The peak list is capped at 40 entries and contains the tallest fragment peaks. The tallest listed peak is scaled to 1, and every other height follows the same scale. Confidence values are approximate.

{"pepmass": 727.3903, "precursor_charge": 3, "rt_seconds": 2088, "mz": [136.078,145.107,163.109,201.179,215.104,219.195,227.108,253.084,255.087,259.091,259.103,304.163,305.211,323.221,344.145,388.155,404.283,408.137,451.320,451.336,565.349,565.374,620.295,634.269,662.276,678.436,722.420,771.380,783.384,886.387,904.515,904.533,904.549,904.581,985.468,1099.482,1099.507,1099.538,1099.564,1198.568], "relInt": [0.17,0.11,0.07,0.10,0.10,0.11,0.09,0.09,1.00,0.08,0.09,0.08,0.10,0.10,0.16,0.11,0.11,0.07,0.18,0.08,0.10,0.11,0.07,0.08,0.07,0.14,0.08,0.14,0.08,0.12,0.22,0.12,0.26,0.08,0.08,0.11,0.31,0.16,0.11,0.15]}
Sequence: VDEYITQSLNLPEINK[+304.2054], 0.80
Observed mass: 2179.149 Da
Marked peaks: imm. Y (136.08), b2 (215.10), tag ion (305.21), b3 (344.15), y1 (451.32), b5 (620.30), y3 (678.44), y5 (904.53)

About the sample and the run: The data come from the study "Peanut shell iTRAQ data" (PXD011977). The sample derives from Arachis hypogaea. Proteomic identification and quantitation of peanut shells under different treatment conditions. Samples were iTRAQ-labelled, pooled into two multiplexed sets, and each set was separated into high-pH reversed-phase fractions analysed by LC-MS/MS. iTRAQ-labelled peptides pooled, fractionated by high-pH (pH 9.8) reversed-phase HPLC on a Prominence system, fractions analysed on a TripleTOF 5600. Conditions of this sample: run type: fraction series; material: shell; extract: high-pH reversed-phase peptide fraction; itraq channels: mixed treatment conditions. Digestion enzyme: trypsin. Spectrometer: TripleTOF 5600.